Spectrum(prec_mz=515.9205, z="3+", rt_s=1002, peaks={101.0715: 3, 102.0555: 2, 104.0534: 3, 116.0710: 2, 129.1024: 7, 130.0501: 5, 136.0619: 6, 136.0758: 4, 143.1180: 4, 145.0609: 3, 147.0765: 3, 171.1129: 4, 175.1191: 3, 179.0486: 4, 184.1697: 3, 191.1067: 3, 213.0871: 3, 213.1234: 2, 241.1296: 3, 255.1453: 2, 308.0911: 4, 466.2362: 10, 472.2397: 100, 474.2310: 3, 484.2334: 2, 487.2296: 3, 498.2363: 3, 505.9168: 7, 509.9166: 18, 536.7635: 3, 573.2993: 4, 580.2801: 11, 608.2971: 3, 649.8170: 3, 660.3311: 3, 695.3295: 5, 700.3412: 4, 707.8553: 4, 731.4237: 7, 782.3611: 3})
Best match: (+42.01)-STRSVSSSSYRRM, good
Calculated monoisotopic mass: 1544.7365 Da | Mass error: +2.0 ppm | Cleavages seen: 5 of 12 | Protein's organism: Mus musculus | Neutral mass: 1544.740 Da | Residues whose order the peaks leave open: T2-R3, S7-M13
Interpreted peaks:
a_1	102.0555
immonium M	104.0534
b_1	130.0501
immonium Y	136.0758
b_2-H2O	213.0871
b_4	474.2310
y_8^2+	487.2296
precursor-H2O^3+	509.9166
y_9^2+	536.7635
b_5	573.2993
y_10^2+	580.2801
y_4-NH3	608.2971
y_11-NH3^2+	649.8170
b_6	660.3311
y_5-NH3	695.3295
y_12-NH3^2+	700.3412
y_6-NH3	782.3611

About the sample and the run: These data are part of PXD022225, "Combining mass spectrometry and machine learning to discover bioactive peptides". This sample is of Mus musculus origin. Digestion: none; peptides measured without protease treatment. The peptide ions were fragmented by HCD.